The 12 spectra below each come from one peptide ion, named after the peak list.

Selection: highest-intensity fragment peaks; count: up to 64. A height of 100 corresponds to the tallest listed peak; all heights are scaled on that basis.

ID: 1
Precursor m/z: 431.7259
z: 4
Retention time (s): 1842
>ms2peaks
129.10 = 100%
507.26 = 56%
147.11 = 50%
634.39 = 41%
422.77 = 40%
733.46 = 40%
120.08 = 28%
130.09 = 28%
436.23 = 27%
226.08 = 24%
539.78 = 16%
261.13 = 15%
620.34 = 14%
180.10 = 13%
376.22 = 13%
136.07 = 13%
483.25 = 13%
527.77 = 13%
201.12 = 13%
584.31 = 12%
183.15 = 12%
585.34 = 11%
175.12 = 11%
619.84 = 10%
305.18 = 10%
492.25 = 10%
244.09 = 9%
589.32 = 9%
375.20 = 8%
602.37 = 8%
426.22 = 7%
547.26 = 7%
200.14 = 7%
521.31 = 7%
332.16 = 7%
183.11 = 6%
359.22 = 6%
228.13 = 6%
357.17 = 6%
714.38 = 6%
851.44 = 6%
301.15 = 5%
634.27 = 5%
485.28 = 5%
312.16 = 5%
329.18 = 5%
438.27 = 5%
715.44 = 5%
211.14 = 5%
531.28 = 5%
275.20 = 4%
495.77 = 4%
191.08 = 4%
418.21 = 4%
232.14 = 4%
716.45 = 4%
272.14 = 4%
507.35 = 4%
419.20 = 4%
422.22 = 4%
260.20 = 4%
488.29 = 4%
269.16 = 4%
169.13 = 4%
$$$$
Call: LM[+15.9949]ASQVLNHEYFKK
Est. probability: 0.99
PTMs: oxidation on M2; Formula: C78H122N20O22S; Calculated monoisotopic mass: 1722.8763 Da; Precursor error: -1.1 ppm; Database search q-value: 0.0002; Protein match: Protein kinase domain-containing protein (CELE_F52B5.2, Q20643); Organism: Caenorhabditis elegans; Order taken from the database: L1-M2, Y11-F12
Annotated peaks: 120.08 is imm(F) | 129.10 is y1-H2O | 130.09 is y1-NH3 | 136.07 is imm(Y) | 147.11 is y1 | 261.13 is b2 | 275.20 is y2 | 332.16 is b3 | 419.20 is b4 | 426.22 is y6++ | 483.25 is y7++ | 531.28 is y8-NH3++ | 539.78 is y8++ | 547.26 is b5 | 585.34 is y4 | 589.32 is y9++ | 714.38 is y5 | 851.44 is y6

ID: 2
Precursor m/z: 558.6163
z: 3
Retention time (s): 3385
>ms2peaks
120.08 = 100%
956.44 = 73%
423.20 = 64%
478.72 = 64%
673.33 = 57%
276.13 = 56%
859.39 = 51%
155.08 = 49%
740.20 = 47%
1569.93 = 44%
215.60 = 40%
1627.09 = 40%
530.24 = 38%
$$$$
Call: FQFVPVPGEFTSYR
Est. probability: 0.90
PTMs: none; Formula: C81H112N18O21; Calculated monoisotopic mass: 1672.8249 Da; Precursor error: +1.3 ppm; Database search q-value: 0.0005; Protein match: Flocculation protein FLO11 (tsct-2, A0A7R9SUI8); Organism: Caenorhabditis elegans; Order taken from the database: F1-Q2, V4-V6, G8-E9, F10-R14
Annotated peaks: 120.08 is imm(F) | 155.08 is internal PG | 276.13 is b2 | 423.20 is b3 | 478.72 is y8++ | 673.33 is y5 | 859.39 is y7 | 956.44 is y8

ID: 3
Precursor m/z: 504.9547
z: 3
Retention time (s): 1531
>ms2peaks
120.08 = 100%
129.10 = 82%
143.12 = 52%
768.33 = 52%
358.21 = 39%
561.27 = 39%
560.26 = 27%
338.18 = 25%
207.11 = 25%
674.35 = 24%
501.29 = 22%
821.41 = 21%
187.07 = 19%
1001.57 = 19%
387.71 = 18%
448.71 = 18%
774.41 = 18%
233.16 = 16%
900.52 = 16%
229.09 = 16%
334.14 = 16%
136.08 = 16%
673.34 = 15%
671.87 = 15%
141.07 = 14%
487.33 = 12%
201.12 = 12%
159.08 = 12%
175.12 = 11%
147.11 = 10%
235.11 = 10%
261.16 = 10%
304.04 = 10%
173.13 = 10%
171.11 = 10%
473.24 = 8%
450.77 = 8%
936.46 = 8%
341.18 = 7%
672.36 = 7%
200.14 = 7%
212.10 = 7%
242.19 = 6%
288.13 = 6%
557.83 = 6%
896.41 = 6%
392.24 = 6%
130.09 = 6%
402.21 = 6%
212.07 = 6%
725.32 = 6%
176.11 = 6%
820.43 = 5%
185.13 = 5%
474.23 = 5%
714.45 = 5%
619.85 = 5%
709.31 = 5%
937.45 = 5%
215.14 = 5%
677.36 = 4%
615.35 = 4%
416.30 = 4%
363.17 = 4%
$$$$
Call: AVNNLTGEQVALKR
Est. probability: 0.99
PTMs: none; Formula: C64H113N21O21; Calculated monoisotopic mass: 1511.8420 Da; Precursor error: +0.2 ppm; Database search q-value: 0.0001; Protein match: Cyclin-dependent kinase 12 (cdk-12, P46551); Organism: Caenorhabditis elegans; Order taken from the database: A1-V2, G7-V10, L12-K13
Annotated peaks: 143.12 is a2 | 171.11 is b2 | 175.12 is y1 | 200.14 is y3-NH3++ | 416.30 is y3 | 450.77 is y8++ | 487.33 is y4 | 501.29 is y9++ | 557.83 is y10++ | 671.87 is y12++ | 900.52 is y8 | 1001.57 is y9

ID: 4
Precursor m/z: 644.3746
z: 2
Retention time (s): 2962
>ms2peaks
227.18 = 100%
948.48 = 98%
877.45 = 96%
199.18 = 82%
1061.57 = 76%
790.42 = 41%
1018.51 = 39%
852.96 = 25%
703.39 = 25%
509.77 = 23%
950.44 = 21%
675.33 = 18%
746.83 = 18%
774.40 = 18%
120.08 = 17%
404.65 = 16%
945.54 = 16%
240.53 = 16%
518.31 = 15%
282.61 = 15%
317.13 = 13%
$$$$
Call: LLLASSANPFVR
Est. probability: 0.99
PTMs: none; Formula: C59H98N16O16; Calculated monoisotopic mass: 1286.7347 Da; Precursor error: -0.0 ppm; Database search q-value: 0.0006; Protein match: Osteoclast-stimulating factor 1 (CELE_Y106G6H.14, Q9U2Z5); Organism: Caenorhabditis elegans; Order taken from the database: A7-N8, P9-R12
Annotated peaks: 120.08 is imm(F) | 199.18 is a2 | 227.18 is b2 | 518.31 is y4 | 703.39 is y6 | 790.42 is y7 | 877.45 is y8 | 948.48 is y9 | 1061.57 is y10

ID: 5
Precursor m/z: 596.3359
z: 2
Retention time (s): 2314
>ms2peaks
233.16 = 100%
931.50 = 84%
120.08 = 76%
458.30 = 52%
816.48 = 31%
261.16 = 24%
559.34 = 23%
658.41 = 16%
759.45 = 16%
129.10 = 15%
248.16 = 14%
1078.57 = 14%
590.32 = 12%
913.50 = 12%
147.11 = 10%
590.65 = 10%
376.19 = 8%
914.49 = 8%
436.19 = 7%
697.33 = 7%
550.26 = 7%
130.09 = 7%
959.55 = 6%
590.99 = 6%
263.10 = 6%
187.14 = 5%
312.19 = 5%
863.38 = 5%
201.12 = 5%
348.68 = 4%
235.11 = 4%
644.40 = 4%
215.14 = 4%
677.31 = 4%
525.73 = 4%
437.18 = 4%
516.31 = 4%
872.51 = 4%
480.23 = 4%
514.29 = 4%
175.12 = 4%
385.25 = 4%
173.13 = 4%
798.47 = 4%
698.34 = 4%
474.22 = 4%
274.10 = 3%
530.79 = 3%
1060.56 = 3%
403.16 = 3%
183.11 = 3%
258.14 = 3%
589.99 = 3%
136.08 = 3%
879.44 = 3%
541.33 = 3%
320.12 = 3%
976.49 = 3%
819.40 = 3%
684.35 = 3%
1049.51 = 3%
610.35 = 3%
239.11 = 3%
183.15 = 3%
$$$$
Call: LFDGTVTPITK
Est. probability: 0.99
PTMs: none; Formula: C55H90N12O17; Calculated monoisotopic mass: 1190.6547 Da; Precursor error: +2.1 ppm; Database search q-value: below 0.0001; Protein match: BEN domain-containing protein (CELE_F12F6.1, G5EE62); Organism: Caenorhabditis elegans; Order taken from the database: G4-T5, P8-I9
Annotated peaks: 120.08 is imm(F) | 129.10 is y1-H2O | 130.09 is y1-NH3 | 147.11 is y1 | 173.13 is internal TV-CO | 183.11 is internal TV-H2O | 187.14 is internal IT-CO | 201.12 is internal TV | 215.14 is internal IT | 233.16 is a2 | 235.11 is internal FD-CO | 248.16 is y2 | 258.14 is internal GTV | 261.16 is b2 | 263.10 is internal FD | 274.10 is internal DGT | 312.19 is internal TPI | 320.12 is internal FDG | 376.19 is b3 | 458.30 is y4 | 530.79 is y10-H2O++ | 541.33 is y5-H2O | 559.34 is y5 | 658.41 is y6 | 798.47 is y8-H2O | 816.48 is y8 | 913.50 is y9-H2O | 914.49 is y9-NH3 | 931.50 is y9 | 1060.56 is y10-H2O | 1078.57 is y10

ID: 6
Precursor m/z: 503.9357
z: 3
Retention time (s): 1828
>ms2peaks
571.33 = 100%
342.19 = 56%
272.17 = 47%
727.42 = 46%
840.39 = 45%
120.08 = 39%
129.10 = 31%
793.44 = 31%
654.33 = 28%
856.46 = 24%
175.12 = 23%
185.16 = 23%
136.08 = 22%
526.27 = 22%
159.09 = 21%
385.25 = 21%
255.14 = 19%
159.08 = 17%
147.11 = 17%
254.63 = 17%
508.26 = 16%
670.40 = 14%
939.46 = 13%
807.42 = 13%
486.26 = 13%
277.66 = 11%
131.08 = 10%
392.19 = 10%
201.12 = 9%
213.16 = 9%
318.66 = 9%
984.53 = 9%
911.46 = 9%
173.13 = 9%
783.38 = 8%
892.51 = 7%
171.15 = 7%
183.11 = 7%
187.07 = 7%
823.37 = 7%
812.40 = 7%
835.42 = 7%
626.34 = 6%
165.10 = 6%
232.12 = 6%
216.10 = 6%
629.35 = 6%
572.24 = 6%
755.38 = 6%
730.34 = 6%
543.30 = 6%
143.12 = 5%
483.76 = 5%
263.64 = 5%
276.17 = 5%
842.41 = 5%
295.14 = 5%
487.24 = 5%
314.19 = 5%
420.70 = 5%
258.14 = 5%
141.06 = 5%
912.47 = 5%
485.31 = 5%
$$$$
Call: RGQPSQEGVWIPR
Est. probability: 0.99
PTMs: none; Formula: C66H104N22O19; Calculated monoisotopic mass: 1508.7848 Da; Precursor error: +0.3 ppm; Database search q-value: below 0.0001; Protein match: Tudor domain-containing protein (CELE_F32E10.5, Q19971); Organism: Caenorhabditis elegans; Order taken from the database: R1-Q3, P4-S5
Annotated peaks: 159.08 is internal EG-CO | 159.09 is imm(W) | 175.12 is y1 | 187.07 is internal EG | 216.10 is internal SQ | 254.63 is b5-H2O++ | 255.14 is y2-NH3 | 263.64 is b5++ | 272.17 is y2 | 277.66 is y4-NH3++ | 314.19 is a3 | 318.66 is b6-H2O++ | 342.19 is b3 | 385.25 is y3 | 392.19 is b7++ | 420.70 is b8++ | 483.76 is y8-H2O++ | 508.26 is b5-H2O | 526.27 is b5 | 571.33 is y4 | 626.34 is a6 | 654.33 is b6 | 670.40 is y5 | 727.42 is y6 | 783.38 is b7 | 812.40 is a8 | 823.37 is b8-NH3 | 840.39 is b8 | 856.46 is y7 | 939.46 is b9 | 984.53 is y8

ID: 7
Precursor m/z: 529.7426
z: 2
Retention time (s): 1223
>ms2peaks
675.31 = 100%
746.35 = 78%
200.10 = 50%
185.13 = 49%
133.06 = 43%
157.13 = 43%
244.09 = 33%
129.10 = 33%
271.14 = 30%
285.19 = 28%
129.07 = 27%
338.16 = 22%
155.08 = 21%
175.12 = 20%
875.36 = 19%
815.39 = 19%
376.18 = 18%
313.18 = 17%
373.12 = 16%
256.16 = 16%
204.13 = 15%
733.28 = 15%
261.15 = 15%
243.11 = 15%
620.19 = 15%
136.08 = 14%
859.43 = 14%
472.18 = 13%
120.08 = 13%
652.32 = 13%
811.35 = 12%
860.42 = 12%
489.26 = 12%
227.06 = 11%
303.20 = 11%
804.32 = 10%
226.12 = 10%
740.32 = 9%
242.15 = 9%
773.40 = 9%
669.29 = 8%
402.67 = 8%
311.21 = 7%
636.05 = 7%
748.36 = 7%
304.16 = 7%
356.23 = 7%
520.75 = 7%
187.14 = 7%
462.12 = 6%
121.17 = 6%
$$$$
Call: DQYYIDNK
Est. probability: 0.90
PTMs: none; Formula: C47H67N11O17; Calculated monoisotopic mass: 1057.4716 Da; Precursor error: -0.9 ppm; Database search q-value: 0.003; Protein match: Structural maintenance of chromosomes protein 3 (smc-3, B2FDA8); Organism: Caenorhabditis elegans; Order taken from the database: D1-Q2, N7-K8
Annotated peaks: 129.10 is y1-H2O | 136.08 is imm(Y) | 227.06 is b2-NH3 | 244.09 is b2 | 261.15 is y2 | 376.18 is y3 | 489.26 is y4 | 520.75 is precursor-H2O++ | 652.32 is y5 | 815.39 is y6

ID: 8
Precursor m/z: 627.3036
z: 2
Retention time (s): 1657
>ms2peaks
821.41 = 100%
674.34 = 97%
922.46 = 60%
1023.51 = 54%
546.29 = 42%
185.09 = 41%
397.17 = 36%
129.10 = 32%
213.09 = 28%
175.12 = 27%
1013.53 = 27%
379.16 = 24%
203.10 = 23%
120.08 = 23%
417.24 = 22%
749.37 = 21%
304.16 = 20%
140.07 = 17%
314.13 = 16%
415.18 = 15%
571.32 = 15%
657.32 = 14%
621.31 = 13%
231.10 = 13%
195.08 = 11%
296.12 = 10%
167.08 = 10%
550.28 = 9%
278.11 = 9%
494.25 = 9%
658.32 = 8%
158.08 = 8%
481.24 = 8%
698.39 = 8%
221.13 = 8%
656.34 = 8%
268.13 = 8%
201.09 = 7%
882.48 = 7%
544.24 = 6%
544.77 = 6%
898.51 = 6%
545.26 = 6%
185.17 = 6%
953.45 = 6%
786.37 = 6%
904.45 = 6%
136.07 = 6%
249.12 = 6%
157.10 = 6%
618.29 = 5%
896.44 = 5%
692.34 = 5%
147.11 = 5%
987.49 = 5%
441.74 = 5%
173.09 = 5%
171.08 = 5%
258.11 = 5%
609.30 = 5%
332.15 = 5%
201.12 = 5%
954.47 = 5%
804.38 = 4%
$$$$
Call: ETTTFQEIER
Est. probability: 0.99
PTMs: none; Formula: C53H84N14O21; Calculated monoisotopic mass: 1252.5935 Da; Precursor error: -0.7 ppm; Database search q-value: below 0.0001; Protein match: Puromycin-sensitive aminopeptidase (pam-1, Q4TT88); Organism: Caenorhabditis elegans; Order taken from the database: E1-T2
Annotated peaks: 120.08 is imm(F) | 175.12 is y1 | 203.10 is a2 | 213.09 is b2-H2O | 221.13 is internal TF-CO | 231.10 is b2 | 249.12 is internal TF | 258.11 is internal QE | 304.16 is y2 | 314.13 is b3-H2O | 332.15 is b3 | 415.18 is b4-H2O | 417.24 is y3 | 546.29 is y4 | 618.29 is precursor-H2O++ | 656.34 is y5-H2O | 657.32 is y5-NH3 | 674.34 is y5 | 804.38 is y6-NH3 | 821.41 is y6 | 904.45 is y7-H2O | 922.46 is y7 | 1023.51 is y8

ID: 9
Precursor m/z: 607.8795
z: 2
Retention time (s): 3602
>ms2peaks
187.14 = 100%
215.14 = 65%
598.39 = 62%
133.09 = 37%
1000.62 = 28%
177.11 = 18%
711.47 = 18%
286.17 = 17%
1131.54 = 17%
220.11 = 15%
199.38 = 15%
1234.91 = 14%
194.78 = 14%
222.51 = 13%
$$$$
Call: TLAFAIPILQK
Est. probability: 0.90
PTMs: none; Formula: C59H99N13O14; Calculated monoisotopic mass: 1213.7434 Da; Precursor error: +0.8 ppm; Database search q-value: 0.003; Protein match: RNA helicase (CELE_H20J04.4, Q2WF63); Organism: Caenorhabditis elegans; Order taken from the database: T1-L2, F4-A5, P7-K11
Annotated peaks: 187.14 is a2 | 215.14 is b2 | 286.17 is b3 | 598.39 is y5 | 711.47 is y6 | 1000.62 is y9

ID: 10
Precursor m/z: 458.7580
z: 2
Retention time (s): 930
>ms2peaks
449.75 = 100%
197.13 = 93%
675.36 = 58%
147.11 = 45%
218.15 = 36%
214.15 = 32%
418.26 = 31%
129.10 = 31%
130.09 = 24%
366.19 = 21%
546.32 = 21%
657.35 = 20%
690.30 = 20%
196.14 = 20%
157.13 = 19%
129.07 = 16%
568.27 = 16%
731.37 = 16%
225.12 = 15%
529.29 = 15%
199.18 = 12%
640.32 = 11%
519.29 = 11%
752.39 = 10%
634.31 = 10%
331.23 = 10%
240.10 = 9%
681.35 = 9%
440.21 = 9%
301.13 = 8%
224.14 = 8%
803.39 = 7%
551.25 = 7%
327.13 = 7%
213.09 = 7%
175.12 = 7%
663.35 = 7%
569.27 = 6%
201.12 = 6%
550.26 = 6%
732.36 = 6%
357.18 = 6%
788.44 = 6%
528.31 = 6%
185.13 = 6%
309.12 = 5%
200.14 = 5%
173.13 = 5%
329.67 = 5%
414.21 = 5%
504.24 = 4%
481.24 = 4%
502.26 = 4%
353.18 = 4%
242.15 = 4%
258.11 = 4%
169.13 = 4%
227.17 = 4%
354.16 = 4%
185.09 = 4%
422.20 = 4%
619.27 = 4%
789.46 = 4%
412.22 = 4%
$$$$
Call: QIEQSLAK
Est. probability: 0.99
PTMs: none; Formula: C39H69N11O14; Calculated monoisotopic mass: 915.5025 Da; Precursor error: -1.2 ppm; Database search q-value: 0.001; Protein match: Conserved oligomeric Golgi complex subunit 4 (cogc-4, Q95XZ0); Organism: Caenorhabditis elegans; Order taken from the database: none
Annotated peaks: 129.10 is y1-H2O | 130.09 is y1-NH3 | 147.11 is y1 | 157.13 is internal LA-CO | 185.13 is internal LA | 200.14 is y2-H2O | 201.12 is y2-NH3 | 214.15 is a2 | 218.15 is y2 | 224.14 is b2-H2O | 225.12 is b2-NH3 | 240.10 is internal EQ-H2O | 242.15 is b2 | 258.11 is internal EQ | 329.67 is y6-NH3++ | 331.23 is y3 | 353.18 is b3-H2O | 354.16 is b3-NH3 | 418.26 is y4 | 449.75 is precursor-H2O++ | 481.24 is b4-H2O | 528.31 is y5-H2O | 529.29 is y5-NH3 | 546.32 is y5 | 568.27 is b5-H2O | 657.35 is y6-H2O | 675.36 is y6 | 681.35 is b6-H2O | 752.39 is b7-H2O | 788.44 is y7

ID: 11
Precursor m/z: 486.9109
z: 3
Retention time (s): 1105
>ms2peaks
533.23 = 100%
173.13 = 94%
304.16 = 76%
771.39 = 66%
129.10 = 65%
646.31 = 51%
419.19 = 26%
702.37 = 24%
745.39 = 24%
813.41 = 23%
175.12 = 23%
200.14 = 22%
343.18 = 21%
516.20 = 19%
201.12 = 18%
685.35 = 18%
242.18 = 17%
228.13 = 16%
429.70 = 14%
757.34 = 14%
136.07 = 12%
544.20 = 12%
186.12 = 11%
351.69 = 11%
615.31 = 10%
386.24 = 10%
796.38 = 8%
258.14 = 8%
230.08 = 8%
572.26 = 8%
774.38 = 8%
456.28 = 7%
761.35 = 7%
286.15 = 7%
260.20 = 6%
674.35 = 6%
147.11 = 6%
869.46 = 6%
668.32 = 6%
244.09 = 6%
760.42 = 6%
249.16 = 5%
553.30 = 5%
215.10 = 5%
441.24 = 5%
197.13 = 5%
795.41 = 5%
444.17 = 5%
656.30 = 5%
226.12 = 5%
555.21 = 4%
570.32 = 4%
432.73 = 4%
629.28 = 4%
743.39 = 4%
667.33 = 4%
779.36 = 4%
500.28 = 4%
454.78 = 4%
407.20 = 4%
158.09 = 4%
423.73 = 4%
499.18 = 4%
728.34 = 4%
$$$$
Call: LKVDNDQLNDER
Est. probability: 0.98
PTMs: none; Formula: C59H99N19O24; Calculated monoisotopic mass: 1457.7110 Da; Precursor error: -0.1 ppm; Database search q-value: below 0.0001; Protein match: Autophagic-related protein 16.1 (atg-16.1, Q19124); Organism: Caenorhabditis elegans; Order taken from the database: L1-K2, V3-D4
Annotated peaks: 158.09 is y1-NH3 | 175.12 is y1 | 200.14 is internal LN-CO | 215.10 is internal VD | 228.13 is internal LN | 230.08 is internal DN | 242.18 is b2 | 244.09 is internal DQ | 286.15 is y2-H2O | 304.16 is y2 | 343.18 is b6++ | 407.20 is b7++ | 419.19 is y3 | 444.17 is internal VDND | 456.28 is b4 | 516.20 is y4-NH3 | 533.23 is y4 | 553.30 is b5-NH3 | 570.32 is b5 | 629.28 is y5-NH3 | 646.31 is y5 | 667.33 is b6-H2O | 668.32 is b6-NH3 | 685.35 is b6 | 757.34 is y6-NH3 | 774.38 is y6 | 795.41 is b7-H2O | 796.38 is b7-NH3 | 813.41 is b7

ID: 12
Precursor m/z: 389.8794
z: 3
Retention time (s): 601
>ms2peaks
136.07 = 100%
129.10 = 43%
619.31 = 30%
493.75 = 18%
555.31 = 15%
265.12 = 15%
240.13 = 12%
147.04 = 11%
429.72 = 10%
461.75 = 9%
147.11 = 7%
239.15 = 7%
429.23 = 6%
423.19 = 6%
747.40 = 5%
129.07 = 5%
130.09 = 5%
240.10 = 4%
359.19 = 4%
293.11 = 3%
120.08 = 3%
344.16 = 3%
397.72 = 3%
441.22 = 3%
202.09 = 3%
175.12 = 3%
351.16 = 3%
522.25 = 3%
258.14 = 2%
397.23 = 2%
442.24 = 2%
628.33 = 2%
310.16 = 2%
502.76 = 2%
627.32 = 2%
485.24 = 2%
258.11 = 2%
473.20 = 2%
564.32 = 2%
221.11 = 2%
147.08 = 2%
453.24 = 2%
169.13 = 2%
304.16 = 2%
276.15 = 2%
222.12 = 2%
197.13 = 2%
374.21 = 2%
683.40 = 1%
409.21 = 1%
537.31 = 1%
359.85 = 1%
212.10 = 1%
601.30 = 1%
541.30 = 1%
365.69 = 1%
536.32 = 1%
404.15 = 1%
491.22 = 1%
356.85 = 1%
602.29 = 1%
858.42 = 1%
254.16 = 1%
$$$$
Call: RPSTVSVHER
Est. probability: 0.90
PTMs: none; Formula: C48H82N18O16; Calculated monoisotopic mass: 1166.6156 Da; Precursor error: +0.6 ppm; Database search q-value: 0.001; Protein match: BRCA1-associated RING domain protein 1 (brd-1, Q21209); Organism: Caenorhabditis elegans; Order taken from the database: R1-P2, S3-T4
Annotated peaks: 175.12 is y1 | 221.11 is y3++ | 254.16 is b2 | 304.16 is y2 | 441.22 is y3 | 442.24 is b4 | 541.30 is b5 | 627.32 is y5 | 628.33 is b6

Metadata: The origin of the sample is Caenorhabditis elegans. Recorded for this sample: material: embryos; treatment: heat stress (26 °C); extract: GFP-Trap immunoprecipitation. Cleavage enzyme: trypsin. Spectra from Orbitrap Exploris 480, fragmentation method HCD.